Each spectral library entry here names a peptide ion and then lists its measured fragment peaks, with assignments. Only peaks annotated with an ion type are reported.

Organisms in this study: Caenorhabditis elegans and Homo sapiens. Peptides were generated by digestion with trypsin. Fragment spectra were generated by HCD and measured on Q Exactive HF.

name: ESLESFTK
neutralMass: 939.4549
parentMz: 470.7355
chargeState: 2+
x: [74.061,84.045,84.081,86.097,102.055,120.081,129.103,130.087,147.113,173.129,183.112,189.087,199.072,201.123,207.113,215.139,217.082,230.150,235.107,243.134,248.161,312.156,336.154,395.228,482.261,593.293,611.303,724.388]
rel_int: [6,13,13,100,26,12,21,13,28,7,4,5,11,4,4,4,6,5,4,6,22,4,2,6,20,11,18,5]
annotation: ["Imm-T","Imm-E-H2O","Imm-K-NH3","Imm-L/I","a1","Imm-F","y1-H2O","y1-NH3","y1","int(SL-CO)","int(SL-H2O)","a2","b2-H2O","int(SL)","int(SF-CO)","int(LE-CO)","b2","y2-H2O","int(SF)","int(LE)","y2","b3-H2O","int(SFT)","y3","y4","y5-H2O","y5","y6"]
Confidence: 0.99

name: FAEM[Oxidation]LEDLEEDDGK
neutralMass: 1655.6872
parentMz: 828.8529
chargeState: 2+
x: [120.081,129.102,130.086,147.113,191.118,204.135,219.113,319.160,348.158,434.190,563.234,692.273,805.359,920.387,1049.426,1162.518]
rel_int: [100,82,48,80,47,25,59,28,20,29,30,19,20,37,29,39]
annotation: ["Imm-F","y1-H2O","y1-NH3","y1","a2","y2","b2","y3","b3","y4","y5","y6","y7","y8","y9","y10"]
Confidence: 0.99